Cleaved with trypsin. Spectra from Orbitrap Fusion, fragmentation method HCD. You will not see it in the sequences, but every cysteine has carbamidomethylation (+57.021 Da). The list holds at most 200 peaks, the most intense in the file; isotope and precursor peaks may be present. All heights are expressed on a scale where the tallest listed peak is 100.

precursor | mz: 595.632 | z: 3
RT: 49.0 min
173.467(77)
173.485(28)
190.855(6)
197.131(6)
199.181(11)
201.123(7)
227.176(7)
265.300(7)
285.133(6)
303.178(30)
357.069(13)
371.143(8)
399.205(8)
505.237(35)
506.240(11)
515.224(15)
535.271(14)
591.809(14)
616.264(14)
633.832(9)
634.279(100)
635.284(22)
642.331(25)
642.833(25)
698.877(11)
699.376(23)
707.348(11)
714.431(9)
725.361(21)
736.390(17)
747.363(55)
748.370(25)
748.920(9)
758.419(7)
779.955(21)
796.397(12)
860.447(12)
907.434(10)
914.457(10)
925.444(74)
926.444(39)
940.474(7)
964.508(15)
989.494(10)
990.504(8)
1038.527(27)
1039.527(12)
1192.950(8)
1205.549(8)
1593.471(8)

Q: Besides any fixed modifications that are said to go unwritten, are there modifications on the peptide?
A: No, there is none to report.

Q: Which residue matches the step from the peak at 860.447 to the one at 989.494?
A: The residue matching the gap of 129.047 is glutamate (E), residue mass 129.043.

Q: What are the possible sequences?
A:
- FHTEPLAELLESDQR 0.99

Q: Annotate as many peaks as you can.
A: 303.178 y2 | 505.237 y4 | 634.279 y5 | 747.363 y6 | 860.447 y7 | 989.494 y8 | 285.133 b2 | 515.224 b4 | 725.361 b6 | 796.397 b7 | 925.444 b8 | 1038.527 b9 | 616.264 y5-H2O | 707.348 b6-H2O | 907.434 b8-H2O | 199.181 internal LL-CO | 227.176 internal LL | 506.240 y4 M+1 | 635.284 y5 M+1 | 748.370 y6 M+1 | 926.444 b8 M+1 | 990.504 y8 M+1 | 1039.527 b9 M+1

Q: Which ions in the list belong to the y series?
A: y2, y4, y5, y6, y7 and y8.